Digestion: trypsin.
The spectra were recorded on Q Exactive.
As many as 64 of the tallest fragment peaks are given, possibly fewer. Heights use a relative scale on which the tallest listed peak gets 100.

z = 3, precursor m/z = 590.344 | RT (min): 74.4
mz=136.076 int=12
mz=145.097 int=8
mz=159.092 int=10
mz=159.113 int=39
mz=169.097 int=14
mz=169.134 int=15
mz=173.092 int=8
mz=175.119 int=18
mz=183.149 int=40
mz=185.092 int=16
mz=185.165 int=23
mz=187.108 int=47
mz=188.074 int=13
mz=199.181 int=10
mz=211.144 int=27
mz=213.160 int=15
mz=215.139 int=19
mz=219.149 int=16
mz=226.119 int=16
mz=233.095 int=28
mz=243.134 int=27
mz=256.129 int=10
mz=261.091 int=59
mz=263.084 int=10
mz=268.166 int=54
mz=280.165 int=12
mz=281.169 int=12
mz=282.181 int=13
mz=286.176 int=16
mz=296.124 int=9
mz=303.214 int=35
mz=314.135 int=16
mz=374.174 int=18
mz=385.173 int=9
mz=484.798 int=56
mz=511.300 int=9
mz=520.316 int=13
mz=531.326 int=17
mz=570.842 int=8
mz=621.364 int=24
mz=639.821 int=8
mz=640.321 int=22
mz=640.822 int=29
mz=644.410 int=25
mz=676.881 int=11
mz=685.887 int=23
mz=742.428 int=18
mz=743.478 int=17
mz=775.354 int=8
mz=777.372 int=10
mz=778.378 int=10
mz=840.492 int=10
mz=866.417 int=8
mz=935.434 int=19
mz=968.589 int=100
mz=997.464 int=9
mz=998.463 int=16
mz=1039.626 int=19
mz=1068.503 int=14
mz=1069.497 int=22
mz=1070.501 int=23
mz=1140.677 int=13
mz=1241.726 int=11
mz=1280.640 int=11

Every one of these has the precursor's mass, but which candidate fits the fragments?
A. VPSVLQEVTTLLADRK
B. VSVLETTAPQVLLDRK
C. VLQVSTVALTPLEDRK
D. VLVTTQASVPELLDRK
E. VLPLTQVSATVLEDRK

B (VSVLETTAPQVLLDRK). Matched b and y ions per candidate: 1 for A, 16 for B, 2 for C, 4 for D and 2 for E.

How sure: firm
Fragment annotation: 145.097 = int(TA-CO) | 159.113 = a2 | 169.097 = b2-H2O | 173.092 = int(TA) | 185.165 = int(VL-CO) | 187.108 = b2 | 213.160 = int(VL) | 215.139 = int(LE-CO) | 226.119 = int(PQ) | 243.134 = int(LE) | 268.166 = b3-H2O | 286.176 = b3 | 303.214 = y2 | 484.798 = y8^2+ | 520.316 = y9^2+ | 531.326 = y4 | 570.842 = y10^2+ | 621.364 = y11^2+ | 644.410 = y5 | 676.881 = y12-H2O^2+ | 685.887 = y12^2+ | 742.428 = y13^2+ | 743.478 = y6 | 968.589 = y8 | 1039.626 = y9 | 1140.677 = y10 | 1241.726 = y11
Likely interfering peptide: MEIIPLAGYTEDEKR (3+, m/z 588.97): 175.119 = y1 | 261.091 = b2 | 374.174 = b3 | 777.372 = y6 | 997.464 = y8 | 1068.503 = y9